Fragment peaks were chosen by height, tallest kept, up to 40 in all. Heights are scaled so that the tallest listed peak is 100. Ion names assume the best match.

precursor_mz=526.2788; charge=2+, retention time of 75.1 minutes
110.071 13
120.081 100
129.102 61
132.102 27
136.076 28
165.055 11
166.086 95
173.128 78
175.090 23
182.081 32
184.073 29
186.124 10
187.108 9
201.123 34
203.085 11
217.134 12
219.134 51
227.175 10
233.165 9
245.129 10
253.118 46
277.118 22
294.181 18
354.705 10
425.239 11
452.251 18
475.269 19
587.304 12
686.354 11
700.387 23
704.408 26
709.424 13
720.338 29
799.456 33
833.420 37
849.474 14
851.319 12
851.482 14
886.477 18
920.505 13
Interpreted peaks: y1+ +I at 132.102, y2+ +S at 219.134, y8+ at 849.474, y9+ +A at 920.505, b2+ +MA at 203.085, b7+ at 720.338, b8+ +I at 833.420, y2-H2O+ at 201.123, a2+ at 175.090, imm Y at 136.076
Suggested sequence: MAPGSYLISI, 0.90
Chemical formula: C48H78N10O14S | Share of listed intensity explained: 25% | Bonds covered: 5 of 9

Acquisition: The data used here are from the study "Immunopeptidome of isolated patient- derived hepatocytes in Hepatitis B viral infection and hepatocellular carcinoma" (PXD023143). The sample was sourced from Homo sapiens. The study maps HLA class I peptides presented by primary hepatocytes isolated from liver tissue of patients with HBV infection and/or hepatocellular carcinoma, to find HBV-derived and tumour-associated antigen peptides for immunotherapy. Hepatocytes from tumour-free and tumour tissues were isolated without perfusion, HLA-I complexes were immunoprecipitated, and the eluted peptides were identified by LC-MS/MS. Conditions of this sample: extract: HLA-I bound peptides (immunoprecipitation). Peptides analyzed as is, no protease digest. Precursors were fragmented using HCD; instrument: Orbitrap Fusion Lumos.